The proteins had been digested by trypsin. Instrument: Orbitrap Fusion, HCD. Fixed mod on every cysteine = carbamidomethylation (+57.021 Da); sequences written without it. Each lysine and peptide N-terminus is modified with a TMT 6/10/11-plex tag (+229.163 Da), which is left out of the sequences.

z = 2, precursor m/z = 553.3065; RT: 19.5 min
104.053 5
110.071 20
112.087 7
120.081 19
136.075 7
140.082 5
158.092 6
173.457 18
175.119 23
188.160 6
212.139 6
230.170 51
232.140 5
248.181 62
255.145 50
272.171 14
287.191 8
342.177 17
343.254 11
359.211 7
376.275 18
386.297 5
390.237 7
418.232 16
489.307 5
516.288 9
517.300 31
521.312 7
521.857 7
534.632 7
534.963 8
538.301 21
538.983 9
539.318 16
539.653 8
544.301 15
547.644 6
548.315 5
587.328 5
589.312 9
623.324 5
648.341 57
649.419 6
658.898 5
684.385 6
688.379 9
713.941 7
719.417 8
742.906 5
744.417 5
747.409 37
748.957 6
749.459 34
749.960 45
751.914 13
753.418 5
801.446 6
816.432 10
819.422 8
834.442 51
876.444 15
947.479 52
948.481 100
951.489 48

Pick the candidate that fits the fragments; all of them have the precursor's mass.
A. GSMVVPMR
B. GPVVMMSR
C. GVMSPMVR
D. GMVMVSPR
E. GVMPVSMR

Choice D, GMVMVSPR.

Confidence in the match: 99%
Fragment ions: 175.12 = y1 | 272.17 = y2 | 589.31 = y5 | 688.38 = y6 | 819.42 = y7 | 287.19 = b1 | 418.23 = b2 | 517.30 = b3 | 648.34 = b4 | 747.41 = b5 | 834.44 = b6 | 158.09 = y1-NH3 | 255.15 = y2-NH3 | 342.18 = y3-NH3 | 816.43 = b6-H2O | 390.24 = a2 | 489.31 = a3 | 719.42 = a5 | 544.30 = precursor-H2O^2 | 104.05 = immonium M | 112.09 = immonium R-NH3 | 230.17 = tag ion